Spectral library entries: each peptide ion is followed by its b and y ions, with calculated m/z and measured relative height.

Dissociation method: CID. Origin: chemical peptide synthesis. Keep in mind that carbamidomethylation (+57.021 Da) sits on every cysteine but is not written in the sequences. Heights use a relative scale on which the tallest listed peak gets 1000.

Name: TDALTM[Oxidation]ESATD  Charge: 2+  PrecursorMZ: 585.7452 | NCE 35
217.082 | 62 [b(2)]; 235.092 | 200 [y(2)]; 288.119 | 154 [b(3)]; 306.130 | 62 [y(3)]; 393.162 | 139 [y(4)]; 401.203 | 1000 [b(4)];
502.251 | 215 [b(5)]; 522.204 | 400 [y(5)]; 649.286 | 262 [b(6)]; 669.240 | 369 [y(6)]; 770.287 | 431 [y(7)]; 778.329 | 292 [b(7)];
865.361 | 123 [b(8)]; 883.371 | 46 [y(8)]; 936.398 | 431 [b(9)]; 954.408 | 31 [y(9)]; 1037.446 | 185 [b(10)]

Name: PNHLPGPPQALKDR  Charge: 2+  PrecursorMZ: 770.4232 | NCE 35
349.162 | 90 [b(3)]; 462.246 | 200 [b(4)]; 462.767 | 40 [y(8)++]; 531.325 | 10 [y(4)]; 539.804 | 20 [y(10)++]; 559.299 | 10 [b(5)];
596.346 | 20 [y(11)++]; 602.362 | 10 [y(5)]; 616.320 | 20 [b(6)]; 664.875 | 90 [y(12)++]; 713.373 | 10 [b(7)]; 721.897 | 20 [y(13)++];
730.421 | 20 [y(6)]; 924.526 | 40 [y(8)]; 981.548 | 40 [y(9)]; 1078.600 | 1000 [y(10)]; 1191.684 | 60 [y(11)]; 1365.727 | 50 [b(13)]

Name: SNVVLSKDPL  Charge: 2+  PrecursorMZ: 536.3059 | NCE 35
202.082 | 300 [b(2)]; 229.155 | 460 [y(2)]; 301.151 | 530 [b(3)]; 344.182 | 160 [y(3)]; 386.234 | 20 [y(7)++]; 400.219 | 360 [b(4)];
422.232 | 20 [b(8)++]; 435.768 | 70 [y(8)++]; 470.759 | 410 [b(9)++]; 472.277 | 350 [y(4)]; 492.790 | 80 [y(9)++]; 513.303 | 580 [b(5)];
559.309 | 730 [y(5)]; 600.335 | 170 [b(6)]; 672.393 | 960 [y(6)]; 728.430 | 140 [b(7)]; 771.461 | 790 [y(7)]; 843.457 | 1000 [b(8)];
870.529 | 160 [y(8)]; 940.510 | 50 [b(9)]